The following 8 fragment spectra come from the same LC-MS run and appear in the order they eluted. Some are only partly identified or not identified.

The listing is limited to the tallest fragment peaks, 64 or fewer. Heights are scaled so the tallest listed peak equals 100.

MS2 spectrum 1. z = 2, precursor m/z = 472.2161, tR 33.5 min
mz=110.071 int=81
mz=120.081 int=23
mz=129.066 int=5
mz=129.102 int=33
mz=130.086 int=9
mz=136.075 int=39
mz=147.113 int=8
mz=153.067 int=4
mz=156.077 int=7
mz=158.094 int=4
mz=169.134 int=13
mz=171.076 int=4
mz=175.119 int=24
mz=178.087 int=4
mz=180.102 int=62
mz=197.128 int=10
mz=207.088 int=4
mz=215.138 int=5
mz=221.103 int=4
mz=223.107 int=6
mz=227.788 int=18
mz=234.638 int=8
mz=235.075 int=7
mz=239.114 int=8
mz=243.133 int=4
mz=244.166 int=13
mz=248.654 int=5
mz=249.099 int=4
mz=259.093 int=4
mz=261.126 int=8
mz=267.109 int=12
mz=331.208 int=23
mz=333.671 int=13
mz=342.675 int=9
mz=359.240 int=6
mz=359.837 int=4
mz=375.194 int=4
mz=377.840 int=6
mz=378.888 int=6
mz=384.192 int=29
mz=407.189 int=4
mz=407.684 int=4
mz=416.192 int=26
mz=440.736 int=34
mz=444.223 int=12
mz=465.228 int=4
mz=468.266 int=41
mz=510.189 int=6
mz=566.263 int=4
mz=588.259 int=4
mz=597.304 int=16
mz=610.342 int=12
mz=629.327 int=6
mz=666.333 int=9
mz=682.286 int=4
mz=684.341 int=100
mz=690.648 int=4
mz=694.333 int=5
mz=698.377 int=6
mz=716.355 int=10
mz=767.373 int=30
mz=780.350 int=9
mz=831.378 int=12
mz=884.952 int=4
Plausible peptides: unknown

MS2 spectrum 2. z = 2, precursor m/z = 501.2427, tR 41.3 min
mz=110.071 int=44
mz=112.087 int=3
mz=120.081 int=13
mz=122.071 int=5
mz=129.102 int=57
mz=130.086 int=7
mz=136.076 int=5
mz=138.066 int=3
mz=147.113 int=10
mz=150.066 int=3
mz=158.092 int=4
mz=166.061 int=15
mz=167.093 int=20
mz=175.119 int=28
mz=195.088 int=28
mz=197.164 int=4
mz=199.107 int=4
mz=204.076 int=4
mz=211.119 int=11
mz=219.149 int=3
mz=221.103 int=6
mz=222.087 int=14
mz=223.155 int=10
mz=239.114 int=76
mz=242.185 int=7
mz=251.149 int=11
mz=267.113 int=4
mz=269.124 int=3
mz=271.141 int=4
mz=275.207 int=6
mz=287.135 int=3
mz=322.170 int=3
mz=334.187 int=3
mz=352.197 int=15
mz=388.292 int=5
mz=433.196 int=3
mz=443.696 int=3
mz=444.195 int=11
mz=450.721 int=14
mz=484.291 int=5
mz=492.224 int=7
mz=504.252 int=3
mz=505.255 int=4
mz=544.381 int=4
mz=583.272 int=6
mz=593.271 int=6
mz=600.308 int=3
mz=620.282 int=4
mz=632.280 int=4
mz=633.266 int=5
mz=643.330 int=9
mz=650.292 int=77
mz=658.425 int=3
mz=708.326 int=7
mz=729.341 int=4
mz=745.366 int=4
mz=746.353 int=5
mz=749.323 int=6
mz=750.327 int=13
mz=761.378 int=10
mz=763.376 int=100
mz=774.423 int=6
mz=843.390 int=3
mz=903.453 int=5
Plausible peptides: {"THLGTGMER": 0.98}
Peaks accounted for: 763.376 y7+; 650.292 y6+; 239.114 b2+; 110.071 Imm-H; 175.119 y1+; 352.197 b3+; 450.721 y8++; 251.149 internal-HL; 211.119 a2+; 223.155 internal-HL-CO; 492.224 y4+; 593.271 y5+; 221.103 b2-H2O+; 633.266 y6-NH3+; 746.353 y7-NH3+; 158.092 y1-NH3+; 745.366 y7-H2O+; 632.280 y6-H2O+; 112.087 Imm-R-NH3; 334.187 b3-H2O+; 287.135 y2-NH3+
Looks chimeric with: KIDENENNGVLKK [z=3] - 147.113 y1+; 242.185 b2+; 275.207 y2+; 388.292 y3+; 544.381 y5+; 658.425 y6+; 729.341 b6+

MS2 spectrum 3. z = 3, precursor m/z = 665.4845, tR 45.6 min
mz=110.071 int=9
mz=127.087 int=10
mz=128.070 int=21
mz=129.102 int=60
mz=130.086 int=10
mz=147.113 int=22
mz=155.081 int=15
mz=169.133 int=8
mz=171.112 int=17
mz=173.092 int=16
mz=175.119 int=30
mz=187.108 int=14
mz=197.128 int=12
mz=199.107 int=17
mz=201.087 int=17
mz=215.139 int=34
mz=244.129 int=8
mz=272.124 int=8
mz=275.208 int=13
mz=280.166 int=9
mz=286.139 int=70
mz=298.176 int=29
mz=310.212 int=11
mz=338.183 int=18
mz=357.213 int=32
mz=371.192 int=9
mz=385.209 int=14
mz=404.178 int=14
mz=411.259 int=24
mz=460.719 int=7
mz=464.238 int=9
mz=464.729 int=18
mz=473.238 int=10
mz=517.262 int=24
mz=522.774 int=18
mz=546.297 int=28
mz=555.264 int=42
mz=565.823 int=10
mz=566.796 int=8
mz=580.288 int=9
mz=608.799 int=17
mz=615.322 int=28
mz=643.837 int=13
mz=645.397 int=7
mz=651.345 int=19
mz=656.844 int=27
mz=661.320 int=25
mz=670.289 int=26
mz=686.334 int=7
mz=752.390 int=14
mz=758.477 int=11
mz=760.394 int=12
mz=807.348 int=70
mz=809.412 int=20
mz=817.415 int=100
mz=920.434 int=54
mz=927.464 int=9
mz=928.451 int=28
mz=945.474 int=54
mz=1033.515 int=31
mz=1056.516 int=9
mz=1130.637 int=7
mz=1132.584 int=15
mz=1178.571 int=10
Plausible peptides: not identified
Some peaks fit a peptide that may have been co-isolated: AEEDKLEQIKK [z=2] - 147.113 y1+; 201.087 b2+; 275.208 y2+; 645.397 y5+; 686.334 b6+; 758.477 y6+; 1056.516 b9+; 1130.637 y9+

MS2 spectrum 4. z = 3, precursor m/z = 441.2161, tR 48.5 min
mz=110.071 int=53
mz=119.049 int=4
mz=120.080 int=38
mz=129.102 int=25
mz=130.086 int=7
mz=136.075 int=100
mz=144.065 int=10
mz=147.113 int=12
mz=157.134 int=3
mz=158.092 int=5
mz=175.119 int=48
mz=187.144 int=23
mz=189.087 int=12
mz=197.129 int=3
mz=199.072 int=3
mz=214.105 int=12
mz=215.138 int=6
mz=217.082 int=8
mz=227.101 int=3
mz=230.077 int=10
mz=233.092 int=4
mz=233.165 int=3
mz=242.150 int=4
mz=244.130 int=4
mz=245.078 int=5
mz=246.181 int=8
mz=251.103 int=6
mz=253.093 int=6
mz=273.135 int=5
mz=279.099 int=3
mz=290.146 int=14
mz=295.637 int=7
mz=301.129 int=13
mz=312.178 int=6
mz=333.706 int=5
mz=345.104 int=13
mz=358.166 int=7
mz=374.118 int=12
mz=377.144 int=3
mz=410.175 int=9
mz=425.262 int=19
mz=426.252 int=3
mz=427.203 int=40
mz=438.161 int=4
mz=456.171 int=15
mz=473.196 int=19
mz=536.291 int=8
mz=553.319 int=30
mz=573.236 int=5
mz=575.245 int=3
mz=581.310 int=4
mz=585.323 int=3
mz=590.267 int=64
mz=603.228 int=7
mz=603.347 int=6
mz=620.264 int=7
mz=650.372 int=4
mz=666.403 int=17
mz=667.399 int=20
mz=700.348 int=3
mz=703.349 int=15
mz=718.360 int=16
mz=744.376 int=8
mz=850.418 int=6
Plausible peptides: no peptide assigned

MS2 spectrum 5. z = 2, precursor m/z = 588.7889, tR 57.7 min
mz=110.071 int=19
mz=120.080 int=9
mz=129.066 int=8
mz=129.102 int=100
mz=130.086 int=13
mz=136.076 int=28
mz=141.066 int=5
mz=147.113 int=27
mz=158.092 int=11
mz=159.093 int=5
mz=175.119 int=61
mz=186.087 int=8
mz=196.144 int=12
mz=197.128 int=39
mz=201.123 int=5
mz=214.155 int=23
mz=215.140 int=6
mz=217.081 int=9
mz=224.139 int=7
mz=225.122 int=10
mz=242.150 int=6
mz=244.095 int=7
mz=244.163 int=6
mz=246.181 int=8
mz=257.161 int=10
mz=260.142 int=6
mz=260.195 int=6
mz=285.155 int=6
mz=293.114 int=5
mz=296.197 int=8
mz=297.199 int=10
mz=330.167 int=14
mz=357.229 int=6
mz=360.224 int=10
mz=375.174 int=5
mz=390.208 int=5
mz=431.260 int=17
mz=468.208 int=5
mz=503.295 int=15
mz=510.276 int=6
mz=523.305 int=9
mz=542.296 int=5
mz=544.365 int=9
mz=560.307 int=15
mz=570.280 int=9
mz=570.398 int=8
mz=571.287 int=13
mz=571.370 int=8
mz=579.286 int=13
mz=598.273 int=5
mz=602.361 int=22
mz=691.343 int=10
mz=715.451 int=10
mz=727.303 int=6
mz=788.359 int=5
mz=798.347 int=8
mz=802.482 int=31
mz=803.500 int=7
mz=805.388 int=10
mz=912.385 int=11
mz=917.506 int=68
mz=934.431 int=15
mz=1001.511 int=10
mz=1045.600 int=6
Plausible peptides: no reliable match
Some peaks fit a peptide that may have been co-isolated: MKDSLVLQSR [z=2] - 175.119 y1+; 260.142 b2+; 390.208 y3+; 503.295 y4+; 602.361 y5+; 715.451 y6+; 802.482 y7+; 917.506 y8+; 1045.600 y9+

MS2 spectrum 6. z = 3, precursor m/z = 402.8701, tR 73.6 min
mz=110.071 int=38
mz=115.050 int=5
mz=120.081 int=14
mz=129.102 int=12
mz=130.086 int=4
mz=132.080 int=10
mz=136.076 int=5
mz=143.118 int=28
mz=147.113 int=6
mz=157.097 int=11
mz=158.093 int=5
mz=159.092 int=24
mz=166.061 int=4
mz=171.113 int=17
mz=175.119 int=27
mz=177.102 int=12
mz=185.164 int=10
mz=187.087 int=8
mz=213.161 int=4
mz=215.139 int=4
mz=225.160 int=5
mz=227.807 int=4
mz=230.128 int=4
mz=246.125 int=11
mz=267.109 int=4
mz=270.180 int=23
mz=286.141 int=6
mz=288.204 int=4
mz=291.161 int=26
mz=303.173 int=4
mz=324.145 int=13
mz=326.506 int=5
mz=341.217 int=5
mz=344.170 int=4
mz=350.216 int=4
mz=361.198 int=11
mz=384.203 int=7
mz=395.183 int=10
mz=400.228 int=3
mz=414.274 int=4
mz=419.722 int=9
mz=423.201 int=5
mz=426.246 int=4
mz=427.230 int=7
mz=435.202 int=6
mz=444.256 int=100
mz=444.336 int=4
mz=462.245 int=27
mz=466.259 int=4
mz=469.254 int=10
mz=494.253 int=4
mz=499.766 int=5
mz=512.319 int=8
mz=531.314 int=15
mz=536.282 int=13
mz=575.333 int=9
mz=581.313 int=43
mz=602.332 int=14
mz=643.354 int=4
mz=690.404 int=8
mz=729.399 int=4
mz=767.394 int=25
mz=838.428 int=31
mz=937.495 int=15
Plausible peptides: none found
Some peaks fit a peptide that may have been co-isolated: VGIVAWHPTAR [z=3] - 157.097 b2+; 175.119 y1+; 270.180 b3+; 444.256 y4+; 581.313 y5+; 767.394 y6+; 838.428 y7+; 937.495 y8+

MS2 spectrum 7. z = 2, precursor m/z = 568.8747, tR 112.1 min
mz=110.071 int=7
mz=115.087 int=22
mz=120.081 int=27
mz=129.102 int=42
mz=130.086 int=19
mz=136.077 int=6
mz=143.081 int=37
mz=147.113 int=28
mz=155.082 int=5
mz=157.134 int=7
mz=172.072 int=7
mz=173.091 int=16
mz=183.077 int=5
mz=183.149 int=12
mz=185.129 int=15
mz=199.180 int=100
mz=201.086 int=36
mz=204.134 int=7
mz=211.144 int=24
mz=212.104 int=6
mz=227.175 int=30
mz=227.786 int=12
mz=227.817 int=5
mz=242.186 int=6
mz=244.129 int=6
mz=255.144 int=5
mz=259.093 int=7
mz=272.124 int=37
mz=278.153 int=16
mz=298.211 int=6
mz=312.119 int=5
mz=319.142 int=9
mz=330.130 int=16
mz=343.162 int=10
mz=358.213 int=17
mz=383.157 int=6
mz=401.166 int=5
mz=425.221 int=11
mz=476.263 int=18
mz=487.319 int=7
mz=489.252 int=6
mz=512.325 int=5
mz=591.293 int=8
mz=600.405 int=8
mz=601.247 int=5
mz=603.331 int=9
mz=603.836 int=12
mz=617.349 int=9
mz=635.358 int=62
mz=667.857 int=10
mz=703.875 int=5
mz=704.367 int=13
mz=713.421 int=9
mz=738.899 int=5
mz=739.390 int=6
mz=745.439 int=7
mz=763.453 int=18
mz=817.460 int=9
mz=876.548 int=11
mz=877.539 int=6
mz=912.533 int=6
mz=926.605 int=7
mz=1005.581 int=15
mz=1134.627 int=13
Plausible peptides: {"LPNVLIVQLK": 0.85}
Peaks accounted for: 129.102 y1-H2O+; 147.113 y1+; 211.144 b2+; 130.086 y1-NH3+; 183.149 a2+; 600.405 y5+; 487.319 y4+; 926.605 y8+; 877.539 b8+; 242.186 y2-H2O+; 512.325 y9++
Looks chimeric with: LLAAEAEELKPLFMK [z=3] - 227.175 b2+; 278.153 y2+; 298.211 b3+; 425.221 y3+; 635.358 y5+; 763.453 y6+; 1005.581 y8+

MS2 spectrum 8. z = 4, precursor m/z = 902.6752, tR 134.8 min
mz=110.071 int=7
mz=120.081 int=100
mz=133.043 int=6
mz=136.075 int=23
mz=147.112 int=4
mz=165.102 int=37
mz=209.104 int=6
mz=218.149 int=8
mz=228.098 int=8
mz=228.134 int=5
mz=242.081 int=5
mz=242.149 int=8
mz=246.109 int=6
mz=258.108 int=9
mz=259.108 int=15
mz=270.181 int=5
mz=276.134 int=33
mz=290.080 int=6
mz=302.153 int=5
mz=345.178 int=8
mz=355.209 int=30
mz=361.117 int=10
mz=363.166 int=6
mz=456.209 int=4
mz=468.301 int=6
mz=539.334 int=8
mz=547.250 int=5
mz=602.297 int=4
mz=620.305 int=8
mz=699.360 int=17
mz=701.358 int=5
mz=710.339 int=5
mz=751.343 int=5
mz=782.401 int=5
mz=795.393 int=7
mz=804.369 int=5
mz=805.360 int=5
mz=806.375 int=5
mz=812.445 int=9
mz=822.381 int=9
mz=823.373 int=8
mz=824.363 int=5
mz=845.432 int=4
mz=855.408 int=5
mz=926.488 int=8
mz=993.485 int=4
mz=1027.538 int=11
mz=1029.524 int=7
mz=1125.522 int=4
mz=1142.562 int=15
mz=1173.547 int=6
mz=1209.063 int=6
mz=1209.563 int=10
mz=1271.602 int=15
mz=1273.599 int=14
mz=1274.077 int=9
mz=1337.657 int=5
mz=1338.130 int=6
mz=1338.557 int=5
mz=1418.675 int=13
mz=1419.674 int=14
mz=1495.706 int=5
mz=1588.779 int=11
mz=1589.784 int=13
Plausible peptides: unidentified
Some peaks fit a peptide that may have been co-isolated: FQSSAVM(+15.99)ALQEAC(+57.02)EAYLVGLFEDTNLC(+57.02)AIHAK [z=4] - 147.112 y1+; 218.149 y2+; 276.134 b2+; 355.209 y3+; 363.166 b3+; 539.334 y5+; 620.305 b6+; 699.360 y6+; 812.445 y7+; 926.488 y8+; 1027.538 y9+; 1142.562 y10+; 1271.602 y11+; 1418.675 y12+; 1588.779 y14+

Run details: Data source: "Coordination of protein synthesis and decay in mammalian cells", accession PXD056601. Biological source: Mus musculus. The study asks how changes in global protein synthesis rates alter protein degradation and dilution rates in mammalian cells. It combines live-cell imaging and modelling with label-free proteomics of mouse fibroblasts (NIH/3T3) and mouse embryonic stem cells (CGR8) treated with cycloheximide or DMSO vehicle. Digestion: trypsin. These are HCD spectra acquired on Orbitrap Exploris 480.